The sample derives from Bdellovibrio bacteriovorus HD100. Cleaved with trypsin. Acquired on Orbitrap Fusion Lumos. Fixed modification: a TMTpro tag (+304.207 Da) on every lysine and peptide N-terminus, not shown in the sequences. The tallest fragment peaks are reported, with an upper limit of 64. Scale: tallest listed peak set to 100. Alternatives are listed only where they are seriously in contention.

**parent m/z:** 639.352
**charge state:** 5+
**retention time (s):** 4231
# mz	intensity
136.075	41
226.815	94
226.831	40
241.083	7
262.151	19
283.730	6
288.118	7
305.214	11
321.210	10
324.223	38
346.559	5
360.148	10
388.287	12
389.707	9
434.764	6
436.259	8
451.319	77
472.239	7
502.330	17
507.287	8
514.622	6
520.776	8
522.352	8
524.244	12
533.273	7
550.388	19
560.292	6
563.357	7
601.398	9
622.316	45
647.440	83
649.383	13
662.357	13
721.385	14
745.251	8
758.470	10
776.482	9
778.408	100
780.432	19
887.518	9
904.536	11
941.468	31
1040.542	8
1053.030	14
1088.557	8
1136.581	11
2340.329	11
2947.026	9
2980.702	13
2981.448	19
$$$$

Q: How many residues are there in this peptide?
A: Its length is 21 residues.

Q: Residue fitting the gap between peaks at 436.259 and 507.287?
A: A difference of 71.028 is observed; it matches alanine (A), residue mass 71.037.

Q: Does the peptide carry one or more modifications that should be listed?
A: Modifications to report: none.

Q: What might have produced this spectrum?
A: MADVGYVSKEESEAAIQEPVK
How sure: almost certain

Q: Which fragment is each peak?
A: 136.08 -> imm(Y); 288.12 -> int. SEA; 305.21 -> cleaved tag; 324.22 -> y3++; 436.26 -> b1; 451.32 -> y1; 507.29 -> b2; 550.39 -> y2; 622.32 -> b3; 647.44 -> y3; 649.38 -> int. SKE; 721.39 -> b4; 758.47 -> y4-H2O; 776.48 -> y4; 778.41 -> b5; 780.43 -> b9++; 887.52 -> y5-NH3; 904.54 -> y5; 941.47 -> b6; 1040.54 -> b7; 1053.03 -> b14++; 1088.56 -> b15++; 1136.58 -> b16-NH3++

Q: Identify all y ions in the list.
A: y1, y2, y3, y4 and y5.

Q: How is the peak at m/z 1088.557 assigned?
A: That's b15++ at m/z 1088.557, in other words the first 15 residues (MADVGYVSKEESEAA), charge 2+.

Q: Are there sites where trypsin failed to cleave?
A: The sequence shows 1: after K9.

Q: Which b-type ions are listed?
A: b1, b2, b3, b4, b5, b6, b7, b9, b14 and b15.